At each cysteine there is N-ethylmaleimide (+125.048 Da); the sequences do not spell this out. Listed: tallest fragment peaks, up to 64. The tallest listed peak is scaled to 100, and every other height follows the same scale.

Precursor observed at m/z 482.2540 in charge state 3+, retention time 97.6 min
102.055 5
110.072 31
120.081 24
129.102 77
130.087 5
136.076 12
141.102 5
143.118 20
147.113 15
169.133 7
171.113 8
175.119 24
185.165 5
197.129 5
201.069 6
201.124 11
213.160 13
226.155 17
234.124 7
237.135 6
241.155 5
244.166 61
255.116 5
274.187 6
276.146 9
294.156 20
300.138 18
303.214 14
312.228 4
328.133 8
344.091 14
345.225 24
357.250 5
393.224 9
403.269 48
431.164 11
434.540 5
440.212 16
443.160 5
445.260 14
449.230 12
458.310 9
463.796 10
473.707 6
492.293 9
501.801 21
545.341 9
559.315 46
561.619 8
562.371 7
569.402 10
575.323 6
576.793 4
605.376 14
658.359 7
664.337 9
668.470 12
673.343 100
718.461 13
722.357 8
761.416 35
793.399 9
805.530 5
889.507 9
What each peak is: 175.119 = y1 +R | 303.214 = y2 +K | 545.341 = y4 +LE | 761.416 = y6 +SE | 889.507 = y7 +K | 445.260 = y7++ | 501.801 = y8++ +L | 559.315 = y9++ +D | 673.343 = y10++ +C | 449.230 = y10+++ | 328.133 = b2 +VC | 443.160 = b3 +D | 664.337 = y10-H2O++ | 300.138 = a2 | 102.055 = immonium E
Interpretation: VCDLKSELEKR, 0.99
PTMs: only the fixed ones | Theoretical neutral mass: 1443.7392 Da | Matched intensity: 33% | Cleavages seen: 8 of 10 | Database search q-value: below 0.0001 | From protein: Scaffold attachment factor B, isoform B (Saf-B, Q8IMV6) | Location: 13-23 | Species: Drosophila melanogaster | Order taken from the database: S6-E7, L8-E9

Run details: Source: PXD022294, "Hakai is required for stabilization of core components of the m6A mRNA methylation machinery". The sample was prepared from Drosophila melanogaster. Recorded for this sample: strain: S2R+; material: cells; genotype: control knockdown (lacZ dsRNA). The sample was digested using trypsin. MS2 spectra: HCD, acquired on Q Exactive Plus.